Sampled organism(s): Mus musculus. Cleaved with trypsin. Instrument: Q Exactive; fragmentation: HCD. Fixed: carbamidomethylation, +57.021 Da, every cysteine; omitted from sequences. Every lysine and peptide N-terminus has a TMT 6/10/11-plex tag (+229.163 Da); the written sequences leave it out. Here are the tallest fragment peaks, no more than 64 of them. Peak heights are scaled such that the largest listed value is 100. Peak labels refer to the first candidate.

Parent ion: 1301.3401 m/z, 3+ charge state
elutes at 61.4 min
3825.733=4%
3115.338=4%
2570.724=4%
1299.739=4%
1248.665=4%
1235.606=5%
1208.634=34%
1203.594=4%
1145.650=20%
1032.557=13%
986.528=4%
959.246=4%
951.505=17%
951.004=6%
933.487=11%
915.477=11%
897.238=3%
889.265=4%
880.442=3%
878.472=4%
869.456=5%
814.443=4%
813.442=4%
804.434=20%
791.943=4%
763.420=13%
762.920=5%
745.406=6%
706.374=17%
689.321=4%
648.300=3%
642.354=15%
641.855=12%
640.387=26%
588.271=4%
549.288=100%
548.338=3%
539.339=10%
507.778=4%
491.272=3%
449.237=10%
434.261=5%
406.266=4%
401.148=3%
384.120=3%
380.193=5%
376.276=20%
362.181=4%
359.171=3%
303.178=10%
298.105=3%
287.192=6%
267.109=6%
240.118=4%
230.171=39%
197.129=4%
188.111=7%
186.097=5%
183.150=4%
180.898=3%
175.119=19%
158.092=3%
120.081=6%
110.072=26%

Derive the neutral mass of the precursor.
The value is 3900.998 Da, the product of (m/z − 1.00728) and 3.

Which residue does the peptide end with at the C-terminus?
Lysine, i.e. K.

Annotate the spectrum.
[(110.072, "imm H"), (120.081, "imm F"), (197.129, "internal-PV"), (230.171, "intact tag"), (267.109, "internal-HE"), (287.192, "b_1"), (362.181, "internal-LHE-H2O"), (376.276, "y_1"), (380.193, "internal-LHE"), (406.266, "a_2"), (434.261, "b_2"), (539.339, "y_2"), (549.288, "b_3"), (640.387, "y_3"), (641.855, "b_10(2+)"), (642.354, "b_10(2+) 13C"), (706.374, "b_11(2+)"), (745.406, "b_5"), (762.920, "b_12(2+)"), (804.434, "b_13-H2O(2+)"), (813.442, "b_13(2+)"), (869.456, "y_5"), (915.477, "b_7-H2O"), (933.487, "b_7"), (951.004, "b_15(2+)"), (986.528, "b_16(2+)"), (1032.557, "b_8"), (1145.650, "b_9"), (1208.634, "y_8")]

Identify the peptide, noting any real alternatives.
GFDPVSTVLHELTFQAM(+15.99)AYDLLPIENDTYK (99%)

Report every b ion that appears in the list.
b1, b2, b3, b5, b7, b8, b9, b10, b11, b12, b13, b15 and b16.

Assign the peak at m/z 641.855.
m/z 641.855 is due to b_10(2+), that is, the first 10 residues (GFDPVSTVLH), charge 2+.